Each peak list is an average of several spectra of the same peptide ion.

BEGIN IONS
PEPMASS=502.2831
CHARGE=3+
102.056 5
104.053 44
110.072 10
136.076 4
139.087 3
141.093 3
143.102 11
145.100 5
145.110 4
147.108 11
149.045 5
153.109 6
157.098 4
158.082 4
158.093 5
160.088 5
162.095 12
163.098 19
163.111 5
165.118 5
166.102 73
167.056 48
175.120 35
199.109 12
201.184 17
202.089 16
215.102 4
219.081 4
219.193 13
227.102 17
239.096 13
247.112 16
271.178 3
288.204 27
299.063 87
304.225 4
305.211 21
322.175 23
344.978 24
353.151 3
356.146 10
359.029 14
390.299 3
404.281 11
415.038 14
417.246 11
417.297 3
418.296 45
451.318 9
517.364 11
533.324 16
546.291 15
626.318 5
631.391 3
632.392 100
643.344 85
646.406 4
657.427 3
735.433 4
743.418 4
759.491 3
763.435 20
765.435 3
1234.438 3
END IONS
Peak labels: 102.056 [imm E]; 104.053 [imm M]; 158.093 [y1-NH3]; 175.120 [y1]; 199.109 [int PE-CO]; 215.102 [int VD]; 227.102 [int PE]; 271.178 [y2-NH3]; 288.204 [y2]; 305.211 [cleaved tag]; 322.175 [y5++]; 356.146 [int PEE]; 390.299 [a1]; 417.246 [y3]; 418.296 [b1]; 517.364 [b2]; 546.291 [y4]; 626.318 [y5-NH3]; 632.392 [b3]; 643.344 [y5]; 735.433 [a4]; 763.435 [b4]
Proposed peptide: (itraq8)-LVDMVPEELR
How sure: 99%
Monoisotopic mass: 1503.8274 Da; Source protein: 5'-deoxynucleotidase YfbR (yfbR, P76491); Protein positions: 104-113; Protein's organism: Escherichia coli; Order not shown by the fragments: none

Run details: Source species: Escherichia coli. The spectra were recorded with HCD fragmentation.